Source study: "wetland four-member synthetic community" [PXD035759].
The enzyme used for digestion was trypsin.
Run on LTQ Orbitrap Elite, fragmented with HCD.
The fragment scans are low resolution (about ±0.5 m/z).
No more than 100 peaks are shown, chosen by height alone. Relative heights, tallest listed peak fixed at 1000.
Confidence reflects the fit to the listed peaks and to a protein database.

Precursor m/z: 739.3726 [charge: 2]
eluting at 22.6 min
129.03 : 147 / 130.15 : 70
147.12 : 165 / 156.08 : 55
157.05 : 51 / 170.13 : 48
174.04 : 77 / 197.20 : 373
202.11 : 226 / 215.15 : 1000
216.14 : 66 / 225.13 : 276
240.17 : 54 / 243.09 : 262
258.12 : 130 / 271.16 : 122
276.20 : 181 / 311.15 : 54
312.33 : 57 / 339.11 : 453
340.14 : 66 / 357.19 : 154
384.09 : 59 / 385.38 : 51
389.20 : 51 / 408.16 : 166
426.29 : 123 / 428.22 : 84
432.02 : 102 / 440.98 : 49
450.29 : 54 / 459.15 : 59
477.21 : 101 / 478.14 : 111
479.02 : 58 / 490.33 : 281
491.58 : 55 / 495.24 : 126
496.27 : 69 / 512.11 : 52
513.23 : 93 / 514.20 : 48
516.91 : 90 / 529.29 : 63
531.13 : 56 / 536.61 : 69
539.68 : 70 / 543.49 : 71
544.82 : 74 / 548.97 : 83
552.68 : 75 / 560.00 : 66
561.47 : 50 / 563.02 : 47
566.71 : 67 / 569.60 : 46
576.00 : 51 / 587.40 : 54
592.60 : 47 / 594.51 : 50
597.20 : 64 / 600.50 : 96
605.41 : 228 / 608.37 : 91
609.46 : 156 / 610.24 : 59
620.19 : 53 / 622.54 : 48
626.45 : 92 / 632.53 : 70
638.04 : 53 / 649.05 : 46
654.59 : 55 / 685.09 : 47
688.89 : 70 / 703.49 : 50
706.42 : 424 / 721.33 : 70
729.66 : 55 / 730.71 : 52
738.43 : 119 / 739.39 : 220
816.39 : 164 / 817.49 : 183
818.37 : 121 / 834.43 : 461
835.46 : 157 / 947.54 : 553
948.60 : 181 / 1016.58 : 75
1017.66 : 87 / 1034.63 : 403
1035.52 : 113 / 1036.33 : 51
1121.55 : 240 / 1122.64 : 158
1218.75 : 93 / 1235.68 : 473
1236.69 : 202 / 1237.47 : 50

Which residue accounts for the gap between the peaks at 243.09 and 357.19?
Here the gap is 114.10, a match for asparagine (N) with its residue mass of 114.04.

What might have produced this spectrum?
#1 EINSSLQTDTIEK (99%)

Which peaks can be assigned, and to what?
147.12 y1
276.20 y2
389.20 y3
490.33 y4
605.41 y5
706.42 y6
834.43 y7
947.54 y8
1034.63 y9
1121.55 y10
561.47 y10^2
1235.68 y11
243.09 b2
357.19 b3
258.12 y2-H2O
587.40 y5-H2O
817.49 y7-NH3
1016.58 y9-H2O
609.46 y11-H2O^2
225.13 b2-H2O
339.11 b3-H2O
426.29 b4-H2O
513.23 b5-H2O
626.45 b6-H2O
215.15 a2
818.37 y7-NH3 iso1
835.46 y7 iso1
948.60 y8 iso1
1035.52 y9 iso1
1122.64 y10 iso1
1236.69 y11 iso1

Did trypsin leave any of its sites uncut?
It has none.

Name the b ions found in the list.
b2 and b3.

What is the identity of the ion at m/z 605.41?
m/z 605.41 is identified as y5, representing the last 5 residues (DTIEK), charge 1+.